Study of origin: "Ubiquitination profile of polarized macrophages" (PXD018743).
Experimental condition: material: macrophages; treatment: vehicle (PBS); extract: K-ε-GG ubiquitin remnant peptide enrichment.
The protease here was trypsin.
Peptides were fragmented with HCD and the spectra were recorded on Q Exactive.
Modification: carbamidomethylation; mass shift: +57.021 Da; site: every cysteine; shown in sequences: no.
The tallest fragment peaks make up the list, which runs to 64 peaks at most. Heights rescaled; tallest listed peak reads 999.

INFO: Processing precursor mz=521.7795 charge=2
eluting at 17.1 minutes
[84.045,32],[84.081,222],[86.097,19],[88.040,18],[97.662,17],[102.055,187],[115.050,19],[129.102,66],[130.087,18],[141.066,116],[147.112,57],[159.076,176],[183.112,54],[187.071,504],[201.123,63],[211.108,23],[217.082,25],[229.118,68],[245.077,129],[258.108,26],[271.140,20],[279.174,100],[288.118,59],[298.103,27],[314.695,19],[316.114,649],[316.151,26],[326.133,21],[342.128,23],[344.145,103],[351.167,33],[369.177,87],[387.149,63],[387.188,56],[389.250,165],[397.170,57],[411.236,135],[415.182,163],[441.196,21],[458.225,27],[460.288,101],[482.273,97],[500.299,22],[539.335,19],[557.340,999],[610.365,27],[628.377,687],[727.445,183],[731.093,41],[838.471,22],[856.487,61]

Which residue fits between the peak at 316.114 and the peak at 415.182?
The gap is 99.068, which matches valine (V), residue mass 99.068.

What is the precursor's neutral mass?
Mass (neutral) 1041.544 Da, computed as (m/z − 1.00728) × 2.

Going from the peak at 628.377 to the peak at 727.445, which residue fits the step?
The interval measures 99.068 and matches valine (V), residue mass 99.068.

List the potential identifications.
ADEVAPAK(gg)K (99%)

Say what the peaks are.
147.112 -> y1+, 389.250 -> y2+, 460.288 -> y3+, 557.340 -> y4+, 279.174 -> y4++, 628.377 -> y5+, 314.695 -> y5++, 727.445 -> y6+, 856.487 -> y7+, 187.071 -> b2+, 316.114 -> b3+, 415.182 -> b4+, 129.102 -> y1-H2O+, 130.087 -> y1-NH3+, 838.471 -> y7-H2O+, 298.103 -> b3-H2O+, 397.170 -> b4-H2O+, 159.076 -> a2+, 288.118 -> a3+, 387.188 -> a4+, 201.123 -> internal EV-CO, 211.108 -> internal EV-H2O, 217.082 -> internal DE-CO, 229.118 -> internal EV, 245.077 -> internal DE, 326.133 -> internal DEV-H2O, 344.145 -> internal DEV, 411.236 -> internal PAK(gg), 482.273 -> internal APAK(gg), 84.045 -> imm(E-H2O), 84.081 -> imm(K-NH3), 88.040 -> imm(D), 102.055 -> imm(E)

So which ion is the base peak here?
The peak at m/z 557.340 is y4+: the last 4 residues (PAKK), charge 1+.

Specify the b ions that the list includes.
b2, b3 and b4.

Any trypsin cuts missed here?
Missed cleavages: none.

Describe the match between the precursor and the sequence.
theoretical_mz=521.7800; error=-1.0 ppm.